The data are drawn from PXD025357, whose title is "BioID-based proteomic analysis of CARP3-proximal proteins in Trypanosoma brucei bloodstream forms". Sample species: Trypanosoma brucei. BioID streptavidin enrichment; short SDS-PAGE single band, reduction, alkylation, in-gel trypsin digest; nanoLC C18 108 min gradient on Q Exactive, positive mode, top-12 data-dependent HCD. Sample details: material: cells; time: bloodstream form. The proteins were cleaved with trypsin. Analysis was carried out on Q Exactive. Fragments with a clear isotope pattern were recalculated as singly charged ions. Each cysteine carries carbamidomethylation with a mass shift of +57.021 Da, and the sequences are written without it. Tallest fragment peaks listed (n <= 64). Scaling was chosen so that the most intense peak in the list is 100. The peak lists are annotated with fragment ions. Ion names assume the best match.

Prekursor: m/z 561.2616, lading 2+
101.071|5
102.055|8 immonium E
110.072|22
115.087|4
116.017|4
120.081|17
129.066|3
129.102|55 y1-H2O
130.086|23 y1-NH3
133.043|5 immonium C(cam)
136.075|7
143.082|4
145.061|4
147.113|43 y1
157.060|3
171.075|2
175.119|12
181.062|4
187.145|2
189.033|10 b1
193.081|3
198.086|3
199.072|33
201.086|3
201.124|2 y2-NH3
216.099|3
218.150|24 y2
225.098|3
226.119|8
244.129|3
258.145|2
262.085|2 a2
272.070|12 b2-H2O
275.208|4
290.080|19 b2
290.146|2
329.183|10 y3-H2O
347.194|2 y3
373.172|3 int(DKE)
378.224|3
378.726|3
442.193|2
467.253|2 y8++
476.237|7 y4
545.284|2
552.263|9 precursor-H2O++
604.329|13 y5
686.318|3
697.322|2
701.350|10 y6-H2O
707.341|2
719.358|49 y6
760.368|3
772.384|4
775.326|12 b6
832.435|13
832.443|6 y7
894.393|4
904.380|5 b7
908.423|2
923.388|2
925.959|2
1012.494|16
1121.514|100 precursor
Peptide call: [+27.9949]-CTLDKEEAK (confidence 90%)
Modifications: formylation on the N-terminus; Elemental formula: C45H76N12O19S; Theoretical neutral mass: 1120.5070 Da; Mass error: +1.4 ppm; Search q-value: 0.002; Observed mass: 1120.509 Da; Stretches of unproven order: none